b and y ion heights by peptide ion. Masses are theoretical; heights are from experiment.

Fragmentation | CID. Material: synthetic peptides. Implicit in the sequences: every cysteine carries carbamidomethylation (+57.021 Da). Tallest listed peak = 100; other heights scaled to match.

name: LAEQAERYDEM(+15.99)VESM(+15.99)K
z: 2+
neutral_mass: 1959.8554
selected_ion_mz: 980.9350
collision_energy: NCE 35
mz: [294.148, 314.171, 381.180, 442.230, 510.223, 513.267, 582.233, 609.291, 642.309, 660.284, 676.793, 724.805, 726.327, 756.327, 760.324, 790.849, 798.410, 824.353, 834.365, 885.369, 888.874, 907.882, 924.393, 961.474, 1000.396, 1076.501, 1163.459, 1205.543, 1319.561, 1352.579, 1448.603, 1451.647, 1519.640, 1580.690, 1667.722, 1814.757]
intensity: [2, 2, 20, 3, 63, 8, 3, 69, 9, 2, 10, 1, 4, 26, 6, 12, 12, 21, 18, 46, 6, 17, 11, 10, 2, 100, 8, 40, 13, 20, 1, 34, 1, 49, 11, 6]
assignment: ["y(2)", "b(3)", "y(3)", "b(4)", "y(4)", "b(5)", "y(9)++", "y(5)", "b(6)", "y(10)++", "b(11)++", "y(11)++", "b(12)++", "y(6)", "y(12)++", "b(13)++", "b(7)", "y(13)++", "b(14)++", "y(7)", "y(14)++", "b(15)++", "y(15)++", "b(8)", "y(8)", "b(9)", "y(9)", "b(10)", "y(10)", "b(11)", "y(11)", "b(12)", "y(12)", "b(13)", "b(14)", "b(15)"]

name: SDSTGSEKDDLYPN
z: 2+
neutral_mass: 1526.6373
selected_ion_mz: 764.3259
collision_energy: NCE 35
mz: [230.114, 290.098, 391.146, 393.177, 448.167, 497.230, 506.261, 535.199, 568.241, 569.257, 621.288, 649.773, 663.296, 664.242, 698.299, 720.810, 736.315, 792.337, 864.410, 907.364, 993.452, 1022.391, 1080.484, 1135.475, 1137.506, 1238.554, 1298.538, 1395.591]
intensity: [13, 3, 1, 9, 3, 1, 4, 10, 7, 6, 4, 46, 9, 5, 100, 8, 22, 1, 5, 2, 2, 2, 4, 12, 2, 12, 86, 1]
assignment: ["y(2)", "b(3)", "b(4)", "y(3)", "b(5)", "y(8)++", "y(4)", "b(6)", "b(11)++", "y(10)++", "y(5)", "b(12)++", "y(12)++", "b(7)", "b(13)++", "y(13)++", "y(6)", "b(8)", "y(7)", "b(9)", "y(8)", "b(10)", "y(9)", "b(11)", "y(10)", "y(11)", "b(12)", "b(13)"]

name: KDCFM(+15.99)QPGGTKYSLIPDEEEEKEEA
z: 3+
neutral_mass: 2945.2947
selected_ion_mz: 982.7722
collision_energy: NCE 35
mz: [276.118, 303.142, 348.140, 404.160, 432.185, 462.191, 476.235, 496.706, 519.213, 551.228, 554.220, 569.736, 602.746, 605.278, 659.288, 698.264, 715.316, 715.830, 734.320, 758.832, 759.346, 815.374, 826.322, 840.878, 863.363, 904.925, 920.442, 923.375, 955.449, 992.405, 1012.471, 1037.418, 1042.477, 1060.997, 1107.432, 1125.026, 1138.466, 1204.485, 1236.041, 1266.561, 1272.078, 1300.088, 1317.569, 1352.094, 1364.609, 1409.607, 1429.624, 1430.653, 1516.656, 1517.685, 1629.740, 1680.749, 1742.824, 1808.844, 1839.877, 1909.891, 1954.904, 1966.913]
intensity: [1, 1, 1, 1, 1, 1, 3, 1, 1, 2, 1, 1, 2, 8, 1, 6, 7, 7, 3, 5, 5, 15, 24, 11, 25, 5, 3, 2, 2, 7, 1, 2, 4, 12, 7, 1, 6, 100, 12, 2, 1, 3, 11, 1, 1, 9, 1, 3, 1, 4, 1, 2, 2, 1, 1, 1, 1, 1]
assignment: ["b(4)++", "y(5)++", "y(3)", "b(3)", "y(7)++", "b(7)++", "y(4)", "y(8)++", "b(9)++", "b(4)", "y(9)++", "b(10)++", "y(10)++", "y(5)", "y(11)++", "b(5)", "b(12)++", "y(12)++", "y(6)", "b(13)++", "y(13)++", "b(14)++", "b(6)", "y(14)++", "y(7)", "y(15)++", "b(16)++", "b(7)", "y(16)++", "y(8)", "y(18)++", "b(9)", "b(18)++", "y(19)++", "y(9)", "y(20)++", "b(10)", "y(10)", "b(21)++", "b(11)", "y(22)++", "b(22)++", "y(11)", "y(23)++", "b(23)++", "y(24)++", "b(12)", "y(12)", "b(13)", "y(13)", "b(14)", "y(14)", "b(15)", "y(15)", "b(16)", "y(16)", "b(17)", "y(17)"]

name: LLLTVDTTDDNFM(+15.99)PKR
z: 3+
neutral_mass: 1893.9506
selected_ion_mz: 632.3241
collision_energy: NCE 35
mz: [227.175, 274.155, 340.259, 347.689, 400.267, 404.710, 441.307, 462.224, 519.737, 540.376, 547.302, 570.261, 620.785, 655.403, 678.298, 694.370, 727.833, 756.450, 778.357, 808.413, 834.898, 857.498, 891.441, 923.440, 972.525, 1038.467, 1087.552, 1240.563, 1348.663, 1495.698]
intensity: [8, 1, 3, 1, 1, 1, 2, 1, 1, 3, 1, 2, 5, 1, 22, 1, 15, 1, 34, 1, 100, 1, 4, 1, 1, 1, 1, 1, 1, 1]
assignment: ["b(2)", "y(4)++", "b(3)", "y(5)++", "y(3)", "y(6)++", "b(4)", "y(7)++", "y(8)++", "b(5)", "y(4)", "y(9)++", "y(10)++", "b(6)", "y(11)++", "y(5)", "y(12)++", "b(7)", "y(13)++", "y(6)", "y(14)++", "b(8)", "y(15)++", "y(7)", "b(9)", "y(8)", "b(10)", "y(10)", "b(12)", "b(13)"]

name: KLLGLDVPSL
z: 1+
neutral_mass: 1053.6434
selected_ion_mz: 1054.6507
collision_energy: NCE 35
mz: [316.187, 355.270, 412.292, 415.255, 525.376, 530.282, 640.403, 643.366, 700.388, 739.471, 813.472, 836.524, 923.556, 926.556]
intensity: [2, 1, 1, 1, 11, 1, 18, 1, 1, 100, 1, 3, 5, 1]
assignment: ["y(3)", "b(3)", "b(4)", "y(4)", "b(5)", "y(5)", "b(6)", "y(6)", "y(7)", "b(7)", "y(8)", "b(8)", "b(9)", "y(9)"]

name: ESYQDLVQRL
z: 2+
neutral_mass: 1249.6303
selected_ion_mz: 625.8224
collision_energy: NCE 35
mz: [217.082, 288.203, 380.145, 416.262, 436.253, 508.204, 515.330, 517.785, 560.275, 561.301, 628.414, 736.315, 743.441, 835.383, 871.500, 963.442, 1034.563, 1119.543]
intensity: [1, 37, 1, 100, 5, 5, 82, 17, 62, 2, 1, 10, 36, 15, 10, 9, 4, 1]
assignment: ["b(2)", "y(2)", "b(3)", "y(3)", "y(7)++", "b(4)", "y(4)", "y(8)++", "b(9)++", "y(9)++", "y(5)", "b(6)", "y(6)", "b(7)", "y(7)", "b(8)", "y(8)", "b(9)"]

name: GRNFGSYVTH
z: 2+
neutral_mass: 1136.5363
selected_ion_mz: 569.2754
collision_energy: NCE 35
mz: [214.130, 257.124, 310.151, 328.173, 332.158, 356.193, 391.683, 441.217, 462.714, 475.241, 491.741, 519.256, 532.263, 540.765, 606.288, 619.295, 663.310, 782.358, 810.378, 881.426, 924.421, 982.474]
intensity: [2, 38, 1, 2, 1, 7, 1, 2, 2, 5, 8, 6, 4, 1, 3, 6, 8, 19, 4, 88, 4, 100]
assignment: ["b(2)", "y(2)", "b(6)++", "b(3)", "y(6)++", "y(3)", "b(7)++", "b(8)++", "y(8)++", "b(4)", "b(9)++", "y(4)", "b(5)", "y(9)++", "y(5)", "b(6)", "y(6)", "b(7)", "y(7)", "b(8)", "y(8)", "b(9)"]

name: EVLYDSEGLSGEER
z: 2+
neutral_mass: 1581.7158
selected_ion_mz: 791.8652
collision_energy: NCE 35
mz: [229.118, 304.162, 342.202, 374.185, 433.204, 482.223, 490.226, 505.266, 539.736, 577.258, 620.293, 621.268, 677.810, 690.342, 707.325, 727.344, 747.363, 836.367, 876.406, 893.389, 963.438, 1006.473, 1078.465, 1093.505, 1150.526, 1241.528, 1279.569, 1354.612, 1408.611, 1453.681]
intensity: [2, 8, 6, 1, 3, 1, 36, 5, 1, 69, 6, 10, 43, 13, 7, 100, 56, 12, 20, 5, 36, 26, 51, 15, 1, 34, 5, 10, 4, 1]
assignment: ["b(2)", "y(2)", "b(3)", "y(7)++", "y(3)", "y(9)++", "y(4)", "b(4)", "y(10)++", "y(5)", "b(5)", "y(11)++", "y(12)++", "y(6)", "b(6)", "y(13)++", "y(7)", "b(7)", "y(8)", "b(8)", "y(9)", "b(9)", "y(10)", "b(10)", "b(11)", "y(11)", "b(12)", "y(12)", "b(13)", "y(13)"]

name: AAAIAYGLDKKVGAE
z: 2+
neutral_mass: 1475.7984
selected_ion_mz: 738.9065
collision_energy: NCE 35
mz: [214.119, 219.098, 276.119, 327.203, 373.706, 375.187, 398.240, 430.248, 458.759, 503.282, 540.290, 551.816, 561.303, 575.809, 601.351, 618.325, 629.861, 631.377, 632.351, 665.380, 667.869, 703.388, 731.409, 746.404, 846.436, 859.488, 916.510, 974.531, 1079.573, 1102.625, 1150.610, 1201.694, 1258.715, 1263.694, 1329.753, 1334.731]
intensity: [8, 3, 3, 15, 1, 8, 17, 1, 4, 26, 23, 3, 18, 39, 22, 15, 17, 76, 62, 21, 37, 12, 1, 21, 25, 20, 100, 8, 77, 30, 64, 11, 3, 4, 1, 1]
assignment: ["b(3)", "y(2)", "y(3)", "b(4)", "y(7)++", "y(4)", "b(5)", "y(8)++", "y(9)++", "y(5)", "y(10)++", "b(11)++", "b(6)", "y(11)++", "b(12)++", "b(7)", "b(13)++", "y(6)", "y(12)++", "b(14)++", "y(13)++", "y(14)++", "b(8)", "y(7)", "b(9)", "y(8)", "y(9)", "b(10)", "y(10)", "b(11)", "y(11)", "b(12)", "b(13)", "y(12)", "b(14)", "y(13)"]

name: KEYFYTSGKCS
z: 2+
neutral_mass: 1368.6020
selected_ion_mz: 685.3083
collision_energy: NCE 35
mz: [258.145, 266.081, 269.618, 320.142, 366.174, 394.175, 401.674, 416.697, 421.208, 451.197, 460.213, 475.208, 488.724, 538.229, 552.772, 556.740, 568.277, 632.787, 639.277, 731.340, 802.340, 832.388, 919.420, 949.408, 976.441, 1104.536, 1112.472, 1241.514, 1264.567]
intensity: [9, 30, 1, 1, 1, 8, 1, 1, 18, 14, 1, 1, 1, 28, 4, 2, 27, 67, 50, 38, 54, 24, 19, 37, 20, 100, 59, 49, 1]
assignment: ["b(2)", "y(2)", "y(5)++", "y(6)++", "b(5)++", "y(3)", "y(7)++", "b(6)++", "b(3)", "y(4)", "b(7)++", "y(8)++", "b(8)++", "y(5)", "b(9)++", "y(9)++", "b(4)", "b(10)++", "y(6)", "b(5)", "y(7)", "b(6)", "b(7)", "y(8)", "b(8)", "b(9)", "y(9)", "y(10)", "b(10)"]

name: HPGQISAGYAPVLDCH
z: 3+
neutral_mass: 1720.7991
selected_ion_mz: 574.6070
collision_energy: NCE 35
mz: [216.071, 235.119, 267.145, 292.140, 316.107, 322.147, 346.180, 370.673, 374.690, 406.192, 420.199, 431.134, 456.222, 487.724, 491.741, 516.234, 533.283, 540.267, 544.218, 551.753, 589.801, 595.269, 620.315, 643.287, 646.343, 651.811, 691.352, 703.857, 740.340, 744.351, 748.374, 792.877, 811.377, 911.437, 974.440, 982.474, 1031.462, 1102.499, 1178.595, 1189.531]
intensity: [1, 2, 1, 1, 3, 1, 1, 71, 3, 14, 1, 7, 27, 3, 100, 4, 4, 6, 12, 3, 8, 1, 2, 4, 20, 1, 3, 2, 92, 1, 6, 1, 8, 9, 1, 24, 1, 1, 1, 1]
assignment: ["y(3)++", "b(2)", "b(5)++", "b(3)", "y(2)", "y(5)++", "b(7)++", "y(6)++", "b(8)++", "y(7)++", "b(4)", "y(3)", "b(9)++", "y(8)++", "b(10)++", "y(9)++", "b(5)", "b(11)++", "y(4)", "y(10)++", "b(12)++", "y(11)++", "b(6)", "y(5)", "b(13)++", "y(12)++", "b(7)", "b(14)++", "y(6)", "y(14)++", "b(8)", "y(15)++", "y(7)", "b(9)", "y(8)", "b(10)", "y(9)", "y(10)", "b(12)", "y(11)"]

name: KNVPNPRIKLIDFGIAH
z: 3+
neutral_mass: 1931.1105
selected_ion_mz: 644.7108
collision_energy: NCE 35
mz: [199.113, 220.137, 227.114, 243.145, 277.158, 330.161, 340.198, 342.214, 397.219, 403.735, 439.266, 443.245, 460.277, 507.293, 524.325, 544.288, 553.309, 563.835, 580.867, 637.409, 650.362, 659.315, 690.411, 694.922, 747.433, 768.456, 772.399, 795.959, 796.967, 806.463, 845.494, 853.509, 885.483, 889.028, 902.515, 919.547, 1013.578, 1047.642, 1126.662, 1160.726, 1273.810, 1282.763, 1379.816, 1388.837, 1493.859, 1535.906, 1590.911, 1592.927]
intensity: [1, 1, 6, 2, 1, 1, 1, 6, 2, 1, 1, 1, 1, 1, 6, 26, 2, 3, 4, 4, 1, 6, 5, 37, 2, 4, 5, 99, 39, 1, 32, 29, 4, 87, 100, 2, 1, 16, 1, 4, 1, 1, 1, 1, 1, 1, 1, 1]
assignment: ["y(4)++", "b(4)++", "y(2)", "b(2)", "b(5)++", "y(6)++", "y(3)", "b(3)", "y(4)", "b(7)++", "b(4)", "y(8)++", "b(8)++", "y(9)++", "b(9)++", "y(5)", "b(5)", "y(10)++", "b(10)++", "b(11)++", "b(6)", "y(6)", "y(12)++", "b(12)++", "y(13)++", "b(13)++", "y(7)", "y(14)++", "b(14)++", "b(7)", "y(15)++", "b(15)++", "y(8)", "b(16)++", "y(16)++", "b(8)", "y(9)", "b(9)", "y(10)", "b(10)", "b(11)", "y(11)", "y(12)", "b(12)", "y(13)", "b(13)", "y(14)", "b(14)"]

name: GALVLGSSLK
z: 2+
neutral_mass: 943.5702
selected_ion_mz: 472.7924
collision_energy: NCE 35
mz: [147.113, 242.150, 246.145, 260.197, 302.687, 341.218, 347.229, 352.221, 408.763, 434.261, 444.282, 454.302, 491.282, 511.324, 598.356, 604.366, 685.388, 703.435, 798.472, 816.519]
intensity: [1, 22, 1, 2, 1, 40, 6, 1, 31, 10, 1, 78, 100, 9, 5, 80, 2, 31, 4, 6]
assignment: ["y(1)", "b(3)", "y(5)++", "y(2)", "y(6)++", "b(4)", "y(3)", "y(7)++", "y(8)++", "y(4)", "y(9)++", "b(5)", "y(5)", "b(6)", "b(7)", "y(6)", "b(8)", "y(7)", "b(9)", "y(8)"]